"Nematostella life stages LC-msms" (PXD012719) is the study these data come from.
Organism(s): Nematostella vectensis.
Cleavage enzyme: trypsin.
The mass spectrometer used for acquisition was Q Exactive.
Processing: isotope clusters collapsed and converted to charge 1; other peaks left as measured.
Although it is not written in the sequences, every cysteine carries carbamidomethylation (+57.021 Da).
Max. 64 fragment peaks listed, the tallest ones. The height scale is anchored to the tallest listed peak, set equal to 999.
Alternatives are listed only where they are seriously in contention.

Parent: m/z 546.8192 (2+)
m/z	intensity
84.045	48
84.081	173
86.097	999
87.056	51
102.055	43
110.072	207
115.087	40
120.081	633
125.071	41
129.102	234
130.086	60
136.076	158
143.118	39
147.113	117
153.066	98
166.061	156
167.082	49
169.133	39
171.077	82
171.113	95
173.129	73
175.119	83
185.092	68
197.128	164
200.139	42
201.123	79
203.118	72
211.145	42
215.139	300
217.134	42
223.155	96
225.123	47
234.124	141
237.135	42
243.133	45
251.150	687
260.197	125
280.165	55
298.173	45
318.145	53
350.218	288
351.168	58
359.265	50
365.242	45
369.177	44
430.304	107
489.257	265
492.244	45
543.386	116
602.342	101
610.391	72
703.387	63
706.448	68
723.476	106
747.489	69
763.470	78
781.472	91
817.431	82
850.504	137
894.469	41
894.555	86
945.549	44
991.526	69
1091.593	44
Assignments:
- 147.11: y1 +K
- 260.20: y2 +L
- 359.27: y3 +V
- 430.30: y4 +A
- 543.39: y5 +I
- 706.45: y6 +Y
- 763.47: y7 +G
- 850.50: y8 +S
- 243.13: b2 +EL
- 129.10: y1-H2O
- 130.09: y1-NH3
- 225.12: b2-H2O
- 369.18: b4-H2O
- 102.06: a1
- 215.14: a2
- 84.05: imm. E-H2O
- 84.08: imm. K-NH3
- 86.10: imm. L/I
- 136.08: imm. Y
Ranking:
  ELSGYIAVLK (99%)
Calculated monoisotopic mass: 1091.6227 Da
Error: +1.1 ppm
Share of listed intensity explained: 38%
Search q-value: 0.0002
Protein: Ferritin (NEMVEDRAFT_v1g191126, A7SLM6)
Taxon: Nematostella vectensis
Measured neutral mass: 1091.624 Da